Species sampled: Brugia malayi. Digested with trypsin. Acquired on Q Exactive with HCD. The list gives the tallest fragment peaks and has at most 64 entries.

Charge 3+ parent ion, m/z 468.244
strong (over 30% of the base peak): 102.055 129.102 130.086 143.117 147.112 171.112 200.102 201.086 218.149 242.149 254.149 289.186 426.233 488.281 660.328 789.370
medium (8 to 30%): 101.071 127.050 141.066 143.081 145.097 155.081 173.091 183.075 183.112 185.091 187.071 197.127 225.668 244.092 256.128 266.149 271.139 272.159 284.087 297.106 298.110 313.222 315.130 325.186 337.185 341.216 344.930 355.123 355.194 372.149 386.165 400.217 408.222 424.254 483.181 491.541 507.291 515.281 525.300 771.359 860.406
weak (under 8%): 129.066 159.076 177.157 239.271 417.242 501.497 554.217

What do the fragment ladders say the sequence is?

Precursor (3+) at m/z 468.244: neutral mass 1401.710 Da.

We read the y series from the C-terminus, starting from water plus a proton (19.018):
y1 147.112: +128.094 = K
y2 218.149: +71.037 = A
y3 289.186: +71.037 = A
y4 417.242: +128.056 = Q
y5 488.281: +71.039 = A
y7 660.328: +172.047 = a gap (could be D + G, in either order)
y8 789.370: +129.042 = E
y9 860.406: +71.036 = A
The last y ion falls 542.31 short of MH+, which corresponds to an unread stretch

For the b series, read from the N-terminus and start from a proton (1.007):
b2 171.112: +170.105 = a gap (could be A + V, or G + L/I, in either order)
b3 242.149: +71.037 = A
b4 341.216: +99.067 = V

Between the cleavages of b 341.216 and y 860.406, by the precursor mass: 202.10 = maybe T + T

Result: (170.105 Da)AV(202.10 Da)AE(172.047 Da)AQAAK, incomplete where a mass is shown.

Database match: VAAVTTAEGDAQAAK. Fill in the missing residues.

170.105 Da is VA, whose residues add up to 170.106.
202.10 Da is TT, whose residues add up to 202.095.
172.047 Da is GD, whose residues add up to 172.048.
Its calculated mass is 1401.710 Da, and the precursor gives 1401.710.

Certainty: 0.99
What each peak is: {"101.071": "imm(Q)", "102.055": "imm(E)", "129.102": "y1-H2O", "130.086": "y1-NH3", "143.081": "internal-AA", "143.117": "a2", "145.097": "y3 2+", "147.112": "y1", "155.081": "internal-TA-H2O", "159.076": "internal-EG-CO", "171.112": "b2", "173.091": "internal-TA", "183.075": "internal-AE-H2O", "187.071": "internal-EG", "200.102": "internal-AQ", "201.086": "internal-AE", "218.149": "y2", "242.149": "b3", "244.092": "internal-GDA", "271.139": "internal-AQA", "272.159": "y3-NH3", "289.186": "y3", "313.222": "a4", "315.130": "internal-DAQ", "341.216": "b4", "372.149": "internal-GDAQ", "386.165": "internal-DAQA", "400.217": "y4-NH3", "417.242": "y4", "424.254": "b5-H2O", "488.281": "y5", "525.300": "b6-H2O", "660.328": "y7", "771.359": "y8-H2O", "789.370": "y8", "860.406": "y9"}